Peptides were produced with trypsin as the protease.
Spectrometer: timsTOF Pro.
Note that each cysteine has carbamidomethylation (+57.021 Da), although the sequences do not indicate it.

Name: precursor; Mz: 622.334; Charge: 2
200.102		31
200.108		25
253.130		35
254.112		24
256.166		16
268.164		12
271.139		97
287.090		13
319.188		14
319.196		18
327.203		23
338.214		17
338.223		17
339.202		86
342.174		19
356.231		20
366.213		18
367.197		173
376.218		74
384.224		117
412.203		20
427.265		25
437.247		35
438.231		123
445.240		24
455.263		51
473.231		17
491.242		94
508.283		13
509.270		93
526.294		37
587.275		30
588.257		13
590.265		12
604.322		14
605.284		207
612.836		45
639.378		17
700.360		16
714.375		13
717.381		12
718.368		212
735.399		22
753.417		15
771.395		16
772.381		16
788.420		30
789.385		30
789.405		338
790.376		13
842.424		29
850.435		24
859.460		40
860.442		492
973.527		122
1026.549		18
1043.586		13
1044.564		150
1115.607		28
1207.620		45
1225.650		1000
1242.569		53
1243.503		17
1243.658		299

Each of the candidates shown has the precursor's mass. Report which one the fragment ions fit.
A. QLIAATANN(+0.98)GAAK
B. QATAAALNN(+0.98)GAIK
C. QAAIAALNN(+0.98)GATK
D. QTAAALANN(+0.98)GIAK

It's C: QAAIAALNN(+0.98)GATK.

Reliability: 99%
Fragment assignments:
200.10 b2
253.13 b3-H2O
254.11 b3-NH3
256.17 int(AAI)
271.14 b3
319.20 y3
327.20 int(AAIA)
366.21 b4-H2O
367.20 b4-NH3
376.22 y4
384.22 b4
427.27 a5
437.25 b5-H2O
438.23 b5-NH3
455.26 b5
473.23 y5-H2O
491.24 y5
508.28 b6-H2O
509.27 b6-NH3
526.29 b6
587.28 y6-H2O
588.26 y6-NH3
605.28 y6
639.38 b7
700.36 y7-H2O
718.37 y7
753.42 b8
771.40 y8-H2O
772.38 y8-NH3
789.41 y8
842.42 y9-H2O
850.44 b9-H2O
860.44 y9
973.53 y10
1026.55 y11-H2O
1044.56 y11
1115.61 y12
1243.66 prec